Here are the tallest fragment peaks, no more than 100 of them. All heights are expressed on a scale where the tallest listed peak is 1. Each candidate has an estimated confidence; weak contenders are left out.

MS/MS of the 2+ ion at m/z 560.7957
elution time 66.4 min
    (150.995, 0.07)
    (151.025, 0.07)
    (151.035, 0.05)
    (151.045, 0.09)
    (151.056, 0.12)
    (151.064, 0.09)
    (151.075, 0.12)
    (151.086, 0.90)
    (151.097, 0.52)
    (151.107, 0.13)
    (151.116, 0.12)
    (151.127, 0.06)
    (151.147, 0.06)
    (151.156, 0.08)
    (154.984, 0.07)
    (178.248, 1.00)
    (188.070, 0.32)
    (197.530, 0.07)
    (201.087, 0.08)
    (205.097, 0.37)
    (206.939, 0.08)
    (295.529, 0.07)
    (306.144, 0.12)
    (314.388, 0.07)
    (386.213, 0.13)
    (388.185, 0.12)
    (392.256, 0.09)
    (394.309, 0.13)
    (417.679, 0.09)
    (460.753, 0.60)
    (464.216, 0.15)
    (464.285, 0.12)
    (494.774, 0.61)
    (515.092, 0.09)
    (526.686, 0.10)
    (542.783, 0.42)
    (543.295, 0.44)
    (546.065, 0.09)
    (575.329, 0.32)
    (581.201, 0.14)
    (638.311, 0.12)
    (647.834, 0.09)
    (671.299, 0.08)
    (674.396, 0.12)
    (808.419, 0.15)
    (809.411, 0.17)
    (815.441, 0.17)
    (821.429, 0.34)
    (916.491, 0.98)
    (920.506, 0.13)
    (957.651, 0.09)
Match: AEVM(+15.99)VRLTW (very strong)
Formula: C50H81N13O14S
Calculated monoisotopic mass: 1119.5747 Da
Backbone bonds with an ion: 6 of 8
Protein match: Solute carrier family 41 member 3 (SLC41A3, Q96GZ6)
Residues: 426-434
Measured neutral mass: 1119.577 Da
Assigned peaks:
  201.087 b2
  205.097 y1
  306.144 y2
  460.753 y7 2+
  575.329 y4
  674.396 y5
  815.441 b7
  821.429 y6
  916.491 b8
  920.506 y7

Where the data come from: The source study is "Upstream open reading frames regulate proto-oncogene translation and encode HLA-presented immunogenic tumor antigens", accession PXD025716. The origin of the sample is Homo sapiens. Sample details: material: CD34-enriched hematopoietic progenitor cells from mobilized blood; clinical group: benign (no hematological malignancy); extract: HLA class I peptides (W6/32 immunoaffinity); method: nano-LC-MS/MS, Orbitrap Fusion Lumos, CID, positive. The peptides were not produced by a protease digestion step. Note that fragmentation was by CID.